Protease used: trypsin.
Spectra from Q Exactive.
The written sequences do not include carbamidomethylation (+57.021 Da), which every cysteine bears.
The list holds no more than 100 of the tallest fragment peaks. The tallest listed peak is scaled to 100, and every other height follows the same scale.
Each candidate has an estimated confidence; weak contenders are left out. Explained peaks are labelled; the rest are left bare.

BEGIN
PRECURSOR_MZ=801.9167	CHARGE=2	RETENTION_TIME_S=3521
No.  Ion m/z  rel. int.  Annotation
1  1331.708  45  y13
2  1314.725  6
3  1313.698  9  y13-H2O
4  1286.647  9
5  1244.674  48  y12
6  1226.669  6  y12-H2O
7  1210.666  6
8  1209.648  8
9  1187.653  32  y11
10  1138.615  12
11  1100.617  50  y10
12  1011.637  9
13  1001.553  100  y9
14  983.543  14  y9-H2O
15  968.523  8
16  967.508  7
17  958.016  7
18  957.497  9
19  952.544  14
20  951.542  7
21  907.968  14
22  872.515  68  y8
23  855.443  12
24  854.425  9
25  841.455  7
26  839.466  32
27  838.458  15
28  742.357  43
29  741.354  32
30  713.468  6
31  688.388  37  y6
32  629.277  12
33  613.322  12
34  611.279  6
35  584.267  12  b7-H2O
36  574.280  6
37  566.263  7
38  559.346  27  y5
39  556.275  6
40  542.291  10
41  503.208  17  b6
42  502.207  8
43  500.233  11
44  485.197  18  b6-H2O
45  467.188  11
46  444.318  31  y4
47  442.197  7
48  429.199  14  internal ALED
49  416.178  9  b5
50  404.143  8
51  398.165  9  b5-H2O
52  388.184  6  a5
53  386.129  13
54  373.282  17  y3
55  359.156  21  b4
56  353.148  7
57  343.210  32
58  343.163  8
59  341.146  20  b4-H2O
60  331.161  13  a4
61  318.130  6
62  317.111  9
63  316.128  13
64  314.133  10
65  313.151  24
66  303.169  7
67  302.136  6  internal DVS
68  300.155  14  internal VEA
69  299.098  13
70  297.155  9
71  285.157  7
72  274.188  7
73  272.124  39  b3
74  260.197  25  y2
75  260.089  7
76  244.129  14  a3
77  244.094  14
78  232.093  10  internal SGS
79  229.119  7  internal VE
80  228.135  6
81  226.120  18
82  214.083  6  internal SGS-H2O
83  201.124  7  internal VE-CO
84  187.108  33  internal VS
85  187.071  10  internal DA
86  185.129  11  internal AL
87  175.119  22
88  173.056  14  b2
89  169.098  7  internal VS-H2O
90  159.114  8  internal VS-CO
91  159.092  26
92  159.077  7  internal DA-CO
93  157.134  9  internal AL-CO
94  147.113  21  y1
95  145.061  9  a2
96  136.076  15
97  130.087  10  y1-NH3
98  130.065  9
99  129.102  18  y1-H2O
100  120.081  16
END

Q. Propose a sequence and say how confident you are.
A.
1. GDVSGSVEALEDALLK (99%)